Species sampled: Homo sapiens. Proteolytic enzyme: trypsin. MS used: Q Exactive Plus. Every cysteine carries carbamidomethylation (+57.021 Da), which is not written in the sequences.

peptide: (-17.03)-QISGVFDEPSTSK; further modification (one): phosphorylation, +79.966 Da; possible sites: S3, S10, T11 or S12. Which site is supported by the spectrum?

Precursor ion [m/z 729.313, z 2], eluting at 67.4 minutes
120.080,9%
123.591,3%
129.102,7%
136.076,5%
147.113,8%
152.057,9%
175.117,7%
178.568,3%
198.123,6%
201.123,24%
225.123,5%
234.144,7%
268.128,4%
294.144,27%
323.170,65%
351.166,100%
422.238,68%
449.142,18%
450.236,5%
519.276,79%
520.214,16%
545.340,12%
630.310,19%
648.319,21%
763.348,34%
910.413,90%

The modification is on S3: (-17.03)-QIS(+79.97)GVFDEPSTSK. ion(s): y5 at 519.276, y7 at 763.348 and y8 at 910.413 | fits: S3 | does not fit: S10. Localization to S3 is in line with y5 at 519.276, y7 at 763.348 and y8 at 910.413; localization to T11 is not. There is a fit between y5 at 519.276, y7 at 763.348 and y8 at 910.413 and S3, and none between y5 at 519.276, y7 at 763.348 and y8 at 910.413 and S12.

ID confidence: very strong, 99%
Annotation: 147.11 y1 | 234.14 y2 | 519.28 y5 | 648.32 y6 | 763.35 y7 | 910.41 y8 | 225.12 b2 | 449.14 b4 | 129.10 y1-H2O | 630.31 y6-H2O | 294.14 b3-H3PO4 | 351.17 b4-H3PO4 | 450.24 b5-H3PO4 | 120.08 F immonium